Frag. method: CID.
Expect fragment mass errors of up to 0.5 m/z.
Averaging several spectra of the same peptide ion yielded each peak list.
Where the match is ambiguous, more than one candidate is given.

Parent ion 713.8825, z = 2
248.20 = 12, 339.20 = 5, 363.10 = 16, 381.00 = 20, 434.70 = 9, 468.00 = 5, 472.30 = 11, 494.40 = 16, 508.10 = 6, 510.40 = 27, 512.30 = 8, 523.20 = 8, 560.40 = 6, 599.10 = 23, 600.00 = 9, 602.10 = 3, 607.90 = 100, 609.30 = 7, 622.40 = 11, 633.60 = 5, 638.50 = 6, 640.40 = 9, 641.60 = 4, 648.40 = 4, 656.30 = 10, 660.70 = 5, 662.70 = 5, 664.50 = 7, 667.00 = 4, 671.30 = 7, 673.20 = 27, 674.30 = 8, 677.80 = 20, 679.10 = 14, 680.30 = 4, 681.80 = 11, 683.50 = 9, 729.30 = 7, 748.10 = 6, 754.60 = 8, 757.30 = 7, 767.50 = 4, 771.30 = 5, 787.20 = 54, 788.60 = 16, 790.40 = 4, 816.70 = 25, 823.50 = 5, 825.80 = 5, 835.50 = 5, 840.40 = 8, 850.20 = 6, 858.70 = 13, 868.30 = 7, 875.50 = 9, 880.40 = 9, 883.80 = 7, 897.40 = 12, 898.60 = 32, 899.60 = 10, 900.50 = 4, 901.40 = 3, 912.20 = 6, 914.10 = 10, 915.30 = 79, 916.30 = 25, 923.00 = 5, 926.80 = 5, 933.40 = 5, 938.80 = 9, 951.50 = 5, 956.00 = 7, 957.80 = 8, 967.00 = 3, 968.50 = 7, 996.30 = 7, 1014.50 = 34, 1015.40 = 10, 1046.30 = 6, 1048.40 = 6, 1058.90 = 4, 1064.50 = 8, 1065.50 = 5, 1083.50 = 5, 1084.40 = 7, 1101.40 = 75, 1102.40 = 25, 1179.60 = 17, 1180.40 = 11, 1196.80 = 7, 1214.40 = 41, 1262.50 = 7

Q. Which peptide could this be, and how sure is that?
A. VLLSVQNYFDTK (confidence 0.99)

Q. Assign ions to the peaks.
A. y2 (248.20), y3 (363.10), y4 (510.40), y5 (673.20), y6 (787.20), y7 (915.30), y8 (1014.50), y9 (1101.40), y10 (1214.40), y10 2+ (607.90), b5 (512.30), b6 (640.40), b9 (1064.50), b10 (1179.60), y7-H2O (897.40), y8-H2O (996.30), y9-H2O (1083.50), y9-NH3 (1084.40), b5-H2O (494.40), b6-H2O (622.40), b11-H2O (1262.50), b6 iso1 (641.60), y5 iso1 (674.30), y7 iso1 (916.30), y8 iso1 (1015.40), b9 iso1 (1065.50), y9 iso1 (1102.40), b10 iso1 (1180.40)

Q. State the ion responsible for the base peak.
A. The signal at m/z 607.90 corresponds to y10 2+, namely the last 10 residues (LSVQNYFDTK), charge 2+.

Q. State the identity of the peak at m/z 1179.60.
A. Ion: b10. m/z: 1179.60. Corresponds to the first 10 residues (VLLSVQNYFD), charge 1+.

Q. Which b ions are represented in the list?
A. b5, b6, b9 and b10.